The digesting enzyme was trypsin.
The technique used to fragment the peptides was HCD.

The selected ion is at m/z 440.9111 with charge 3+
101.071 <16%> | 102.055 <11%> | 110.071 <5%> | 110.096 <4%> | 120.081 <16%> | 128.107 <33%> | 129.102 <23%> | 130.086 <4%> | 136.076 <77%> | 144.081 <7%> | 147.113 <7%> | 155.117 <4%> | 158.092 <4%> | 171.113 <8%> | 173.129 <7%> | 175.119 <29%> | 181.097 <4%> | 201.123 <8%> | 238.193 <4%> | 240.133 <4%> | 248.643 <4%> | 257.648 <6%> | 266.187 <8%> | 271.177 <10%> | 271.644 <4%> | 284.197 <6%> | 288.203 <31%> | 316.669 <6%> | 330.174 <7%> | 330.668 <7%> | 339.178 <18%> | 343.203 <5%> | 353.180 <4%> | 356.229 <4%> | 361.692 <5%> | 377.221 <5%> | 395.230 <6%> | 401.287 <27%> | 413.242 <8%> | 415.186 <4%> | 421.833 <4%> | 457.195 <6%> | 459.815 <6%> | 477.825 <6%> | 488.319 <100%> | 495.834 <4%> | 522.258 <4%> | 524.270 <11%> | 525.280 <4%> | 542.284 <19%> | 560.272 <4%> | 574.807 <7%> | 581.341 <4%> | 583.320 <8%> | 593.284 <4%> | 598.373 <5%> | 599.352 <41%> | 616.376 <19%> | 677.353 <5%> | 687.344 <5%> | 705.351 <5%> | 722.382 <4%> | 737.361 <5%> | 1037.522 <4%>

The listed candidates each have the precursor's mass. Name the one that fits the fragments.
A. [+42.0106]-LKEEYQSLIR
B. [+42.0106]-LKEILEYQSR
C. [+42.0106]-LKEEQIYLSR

[+42.0106]-LKEEYQSLIR, candidate A. For the b and y ions, the match counts are 13 for A, 5 for B and 7 for C.

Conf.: 99%
Fragment ions:
Imm-Q 101.071
Imm-E 102.055
a1 128.107
Imm-Y 136.076
y1-NH3 158.092
internal SL-CO 173.129
y1 175.119
internal SL 201.123
b2-H2O 266.187
y2-NH3 271.177
b4^2 271.644
b2 284.197
y2 288.203
b5^2 353.180
b3-H2O 395.230
y3 401.287
b3 413.242
y4 488.319
b4-H2O 524.270
b4 542.284
y9-NH3^2 574.807
y9^2 583.320
y5-H2O 598.373
y5-NH3 599.352
y5 616.376
a5 677.353
b5-H2O 687.344
b5 705.351
y8 1037.522